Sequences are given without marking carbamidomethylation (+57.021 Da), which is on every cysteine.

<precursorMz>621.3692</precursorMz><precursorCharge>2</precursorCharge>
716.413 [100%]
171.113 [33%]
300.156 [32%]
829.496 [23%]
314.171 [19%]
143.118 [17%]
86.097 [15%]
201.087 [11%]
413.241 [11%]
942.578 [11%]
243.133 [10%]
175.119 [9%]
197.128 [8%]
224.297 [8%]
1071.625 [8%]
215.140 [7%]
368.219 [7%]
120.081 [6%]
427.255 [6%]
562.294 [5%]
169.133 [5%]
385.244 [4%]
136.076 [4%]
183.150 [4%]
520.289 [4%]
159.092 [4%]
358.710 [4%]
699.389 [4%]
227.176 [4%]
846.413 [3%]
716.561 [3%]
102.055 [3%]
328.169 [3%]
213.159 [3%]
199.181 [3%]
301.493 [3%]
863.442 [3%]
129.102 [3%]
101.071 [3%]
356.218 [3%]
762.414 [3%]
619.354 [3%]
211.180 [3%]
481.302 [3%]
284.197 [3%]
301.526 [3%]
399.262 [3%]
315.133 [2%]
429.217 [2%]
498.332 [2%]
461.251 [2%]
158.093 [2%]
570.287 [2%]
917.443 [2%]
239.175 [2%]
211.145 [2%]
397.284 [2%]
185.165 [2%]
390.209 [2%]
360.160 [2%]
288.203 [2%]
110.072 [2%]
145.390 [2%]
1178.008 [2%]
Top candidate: VAELLPVMTLR 0.99
Monoisotopic mass: 1240.7213 Da
Mass error: +2.0 ppm
Share of listed intensity explained: 79%
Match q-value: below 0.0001
Source protein: Secreted protein (OGH68_05540, A0ABY6I5F4)
Organism: Streptomyces peucetius
Order not fixed by the main ion series: V1-A2, M8-T9
Marked peaks: L/I immonium = 86.097, E immonium = 102.055, a2 = 143.118, y1-NH3 = 158.093, int(PV-CO) = 169.133, b2 = 171.113, y1 = 175.119, int(LP-CO) = 183.150, int(PV) = 197.128, int(LL-CO) = 199.181, int(AE) = 201.087, int(LP) = 211.145, int(TL) = 215.140, int(LL) = 227.176, int(EL) = 243.133, y2 = 288.203, b3 = 300.156, int(AEL) = 314.171, int(PVM) = 328.169, int(ELL) = 356.218, y6^2 = 358.710, a4 = 385.244, b4 = 413.241, int(AELL) = 427.255, int(PVMT) = 429.217, y4 = 520.289, y5 = 619.354, y6-NH3 = 699.389, y6 = 716.413, y7 = 829.496, y8 = 942.578, y9 = 1071.625
Probably co-isolated: ADQLAAVASGLTSLTAGASR, 3+, precursor 620.67. Ions: b3 = 315.133, y4 = 390.209, y6 = 562.294, b6 = 570.287, y8 = 762.414

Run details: The sample derives from Streptomyces peucetius subsp. caesius. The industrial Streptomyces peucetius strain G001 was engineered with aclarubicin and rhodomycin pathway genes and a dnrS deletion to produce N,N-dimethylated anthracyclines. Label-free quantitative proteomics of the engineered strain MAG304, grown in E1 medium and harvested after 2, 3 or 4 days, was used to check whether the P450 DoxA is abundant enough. Proteins were digested with trypsin. Mass spectrometer: Q Exactive HF. Fragmentation method: HCD.